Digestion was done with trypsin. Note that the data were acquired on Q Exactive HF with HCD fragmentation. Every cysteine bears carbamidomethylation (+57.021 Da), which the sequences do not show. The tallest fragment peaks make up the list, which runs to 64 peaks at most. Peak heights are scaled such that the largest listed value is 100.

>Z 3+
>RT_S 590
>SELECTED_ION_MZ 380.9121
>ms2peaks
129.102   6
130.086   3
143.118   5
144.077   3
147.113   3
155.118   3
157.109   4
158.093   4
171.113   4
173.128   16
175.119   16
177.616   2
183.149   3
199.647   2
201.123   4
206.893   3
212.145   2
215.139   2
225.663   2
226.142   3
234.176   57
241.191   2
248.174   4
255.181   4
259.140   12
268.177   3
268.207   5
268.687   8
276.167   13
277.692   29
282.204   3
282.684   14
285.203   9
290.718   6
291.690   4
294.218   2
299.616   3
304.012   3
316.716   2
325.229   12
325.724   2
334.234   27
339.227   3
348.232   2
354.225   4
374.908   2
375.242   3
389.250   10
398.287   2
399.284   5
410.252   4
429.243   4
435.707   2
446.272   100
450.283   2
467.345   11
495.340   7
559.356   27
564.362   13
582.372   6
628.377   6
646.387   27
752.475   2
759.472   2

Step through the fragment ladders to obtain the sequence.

The precursor appears at m/z 380.9121 with charge 3+; its neutral mass is 1139.714 Da.

y series read C-terminus first; origin at water plus a proton (19.018):
y1 175.119: +156.101 = R
y2 276.167: +101.048 = T
y3 389.250: +113.083 = L/I
y4 446.272: +57.022 = G
y5 559.356: +113.084 = L/I
y6 646.387: +87.031 = S
y7 759.472: +113.085 = L/I
Remaining mass between the last y ion and MH+: 381.25 = an open gap

From the N-terminus, the b series, with one proton (1.007) as its origin:
b2 285.203: +284.196 = a mass that would fit K + R
b4 495.340: +210.137 = a mass that would fit L/I + P
b5 582.372: +87.032 = S
b7 752.475: +170.103 = a mass that would fit A + V, or G + L/I
Interval from the last b ion to the full peptide (MH+ less H2O): 370.24 = an open gap

Across the two ladders, b 285.203 to the complement of y 759.472: 97.05 = P

What the steps support is [284.196 Da]PLSLGLTR; they leave the rest open. Read L as L or I.

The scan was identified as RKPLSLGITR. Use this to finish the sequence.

- RK: calculated 284.196, observed 284.196
Peptide mass: 1139.714 Da (calculated).

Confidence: 0.99
What each peak is: 143.12 internal LG-CO | 157.11 y1-H2O+ | 158.09 y1-NH3+ | 171.11 internal LG | 173.13 internal LS-CO | 175.12 y1+ | 201.12 internal LS | 215.14 internal IT | 248.17 b4++ | 259.14 y2-NH3+ | 268.18 b2-NH3+ | 276.17 y2+ | 282.68 b5-H2O++ | 285.20 b2+ | 291.69 b5++ | 339.23 b6-H2O++ | 348.23 b6++ | 374.91 parent-H2O+++ | 375.24 parent-H2O+++ isotope | 389.25 y3+ | 429.24 y4-NH3+ | 446.27 y4+ | 467.35 a4+ | 495.34 b4+ | 559.36 y5+ | 564.36 b5-H2O+ | 582.37 b5+ | 628.38 y6-H2O+ | 646.39 y6+ | 752.48 b7+ | 759.47 y7+